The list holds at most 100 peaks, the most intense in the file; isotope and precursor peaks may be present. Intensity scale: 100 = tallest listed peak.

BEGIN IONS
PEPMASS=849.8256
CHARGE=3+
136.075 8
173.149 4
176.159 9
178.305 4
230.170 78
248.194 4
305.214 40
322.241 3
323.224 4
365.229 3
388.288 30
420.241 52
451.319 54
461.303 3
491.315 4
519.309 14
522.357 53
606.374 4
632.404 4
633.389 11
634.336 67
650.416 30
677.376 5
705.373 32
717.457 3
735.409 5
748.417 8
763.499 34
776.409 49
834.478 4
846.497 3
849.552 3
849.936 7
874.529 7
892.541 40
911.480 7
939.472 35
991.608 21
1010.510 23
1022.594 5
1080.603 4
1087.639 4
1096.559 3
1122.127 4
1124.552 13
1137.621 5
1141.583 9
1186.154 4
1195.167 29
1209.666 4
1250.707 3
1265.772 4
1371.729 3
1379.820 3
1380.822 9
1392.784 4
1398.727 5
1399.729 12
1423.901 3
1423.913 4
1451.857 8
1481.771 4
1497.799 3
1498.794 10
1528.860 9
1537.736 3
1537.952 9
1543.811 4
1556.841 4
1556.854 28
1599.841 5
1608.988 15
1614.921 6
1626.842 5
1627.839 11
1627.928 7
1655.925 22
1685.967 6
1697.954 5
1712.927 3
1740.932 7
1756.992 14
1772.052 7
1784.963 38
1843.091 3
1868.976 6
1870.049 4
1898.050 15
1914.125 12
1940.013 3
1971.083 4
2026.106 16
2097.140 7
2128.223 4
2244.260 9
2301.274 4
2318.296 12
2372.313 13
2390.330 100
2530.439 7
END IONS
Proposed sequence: [TMTpro]-DVDAAYANK[TMTpro]VELQAK[TMTpro], very high
PTMs: a TMTpro tag on the N-terminus, a TMTpro tag on K9 and a TMTpro tag on K15
Theoretical neutral mass: 2546.4526 Da
Mass error: +0.9 ppm
Intensity explained: 60%
Backbone bonds with an ion: 14 of 14
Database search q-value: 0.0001
Fragment ions: 451.319 y1, 522.357 y2, 650.416 y3, 763.499 y4, 892.541 y5, 991.608 y6, 1423.913 y7, 1537.952 y8, 1608.988 y9, 1772.052 y10, 1843.091 y11, 1914.125 y12, 2128.223 y14, 420.241 b1, 519.309 b2, 634.336 b3, 705.373 b4, 776.409 b5, 939.472 b6, 1010.510 b7, 1124.552 b8, 1556.854 b9, 1655.925 b10, 1784.963 b11, 1898.050 b12, 2026.106 b13, 2097.140 b14, 632.404 y3-H2O, 633.389 y3-NH3, 874.529 y5-H2O, 491.315 a2, 677.376 a4, 748.417 a5, 911.480 a6, 1096.559 a8, 1528.860 a9, 1627.928 a10, 1870.049 a12, 717.457 int ANK[TMTpro]V, 136.075 immonium Y, 305.214 intact tag

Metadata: The origin of the sample is Mus musculus. Proteins were cut into peptides with trypsin. Instrument: Orbitrap Fusion Lumos.